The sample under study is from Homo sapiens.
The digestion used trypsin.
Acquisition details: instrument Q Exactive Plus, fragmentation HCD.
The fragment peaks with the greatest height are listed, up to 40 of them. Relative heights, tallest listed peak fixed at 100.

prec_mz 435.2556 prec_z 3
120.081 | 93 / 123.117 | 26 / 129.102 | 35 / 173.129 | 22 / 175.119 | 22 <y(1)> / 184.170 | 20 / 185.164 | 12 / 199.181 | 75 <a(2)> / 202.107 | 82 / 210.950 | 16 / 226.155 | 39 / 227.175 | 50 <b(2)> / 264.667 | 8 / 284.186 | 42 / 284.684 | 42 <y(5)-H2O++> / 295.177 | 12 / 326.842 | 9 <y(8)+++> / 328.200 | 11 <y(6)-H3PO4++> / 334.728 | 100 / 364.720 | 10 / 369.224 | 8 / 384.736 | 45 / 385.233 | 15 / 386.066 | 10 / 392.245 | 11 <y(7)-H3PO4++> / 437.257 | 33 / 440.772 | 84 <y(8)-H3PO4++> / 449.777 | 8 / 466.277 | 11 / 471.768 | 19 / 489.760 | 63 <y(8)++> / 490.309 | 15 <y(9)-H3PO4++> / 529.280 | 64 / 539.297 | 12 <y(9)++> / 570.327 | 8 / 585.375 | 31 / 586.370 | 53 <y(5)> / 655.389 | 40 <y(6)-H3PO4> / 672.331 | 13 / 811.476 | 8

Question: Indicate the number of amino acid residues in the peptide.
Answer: It contains 11 residues.

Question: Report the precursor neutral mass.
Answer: 1302.745 Da, which is the difference m/z − 1.00728 multiplied by 3.

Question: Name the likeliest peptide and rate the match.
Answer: ILVPKS(ph)PVKSR 98%